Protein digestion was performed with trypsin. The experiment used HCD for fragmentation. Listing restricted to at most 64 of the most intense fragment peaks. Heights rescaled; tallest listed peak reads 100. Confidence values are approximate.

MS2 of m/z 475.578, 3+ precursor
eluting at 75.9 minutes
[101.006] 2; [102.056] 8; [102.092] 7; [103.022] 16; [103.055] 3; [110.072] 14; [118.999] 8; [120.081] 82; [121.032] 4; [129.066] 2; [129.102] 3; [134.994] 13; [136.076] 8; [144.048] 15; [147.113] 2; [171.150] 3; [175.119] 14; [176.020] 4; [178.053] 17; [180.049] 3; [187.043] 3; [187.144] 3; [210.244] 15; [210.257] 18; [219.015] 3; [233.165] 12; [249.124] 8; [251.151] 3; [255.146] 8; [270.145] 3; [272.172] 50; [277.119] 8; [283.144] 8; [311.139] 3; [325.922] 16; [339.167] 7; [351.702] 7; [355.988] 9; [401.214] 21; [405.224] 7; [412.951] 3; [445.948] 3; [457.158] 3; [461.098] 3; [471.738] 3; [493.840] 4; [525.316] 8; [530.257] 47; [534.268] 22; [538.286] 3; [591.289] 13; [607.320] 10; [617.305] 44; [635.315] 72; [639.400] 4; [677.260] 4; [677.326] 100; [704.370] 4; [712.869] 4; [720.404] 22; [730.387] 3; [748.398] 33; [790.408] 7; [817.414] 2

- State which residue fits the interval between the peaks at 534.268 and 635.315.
  The two peaks differ by 101.047; this matches threonine (T), residue mass 101.048.

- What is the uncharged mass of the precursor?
  It comes to 1423.712 Da, via (m/z − 1.00728) × 3.

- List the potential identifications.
  RTFETIFEEPR
Match probability: 99%

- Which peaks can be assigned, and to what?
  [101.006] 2 ?; [102.056] 8 imm E; [102.092] 7 ?; [103.022] 16 ?; [103.055] 3 ?; [110.072] 14 ?; [118.999] 8 ?; [120.081] 82 imm F; [121.032] 4 ?; [129.066] 2 ?; [129.102] 3 ?; [134.994] 13 ?; [136.076] 8 ?; [144.048] 15 ?; [147.113] 2 ?; [171.150] 3 ?; [175.119] 14 y1; [176.020] 4 ?; [178.053] 17 ?; [180.049] 3 ?; [187.043] 3 ?; [187.144] 3 ?; [210.244] 15 ?; [210.257] 18 ?; [219.015] 3 ?; [233.165] 12 ?; [249.124] 8 internal TF; [251.151] 3 ?; [255.146] 8 y2-17; [270.145] 3 ?; [272.172] 50 y2; [277.119] 8 internal FE; [283.144] 8 ?; [311.139] 3 ?; [325.922] 16 ?; [339.167] 7 y5^2+; [351.702] 7 ?; [355.988] 9 ?; [401.214] 21 y3; [405.224] 7 b3; [412.951] 3 ?; [445.948] 3 ?; [457.158] 3 ?; [461.098] 3 ?; [471.738] 3 ?; [493.840] 4 ?; [525.316] 8 ?; [530.257] 47 y4; [534.268] 22 b4; [538.286] 3 ?; [591.289] 13 ?; [607.320] 10 a5; [617.305] 44 b5-18; [635.315] 72 b5; [639.400] 4 ?; [677.260] 4 ?; [677.326] 100 y5; [704.370] 4 ?; [712.869] 4 ?; [720.404] 22 a6; [730.387] 3 b6-18; [748.398] 33 b6; [790.408] 7 y6; [817.414] 2 ?

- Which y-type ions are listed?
  y1, y2, y3, y4, y5 and y6.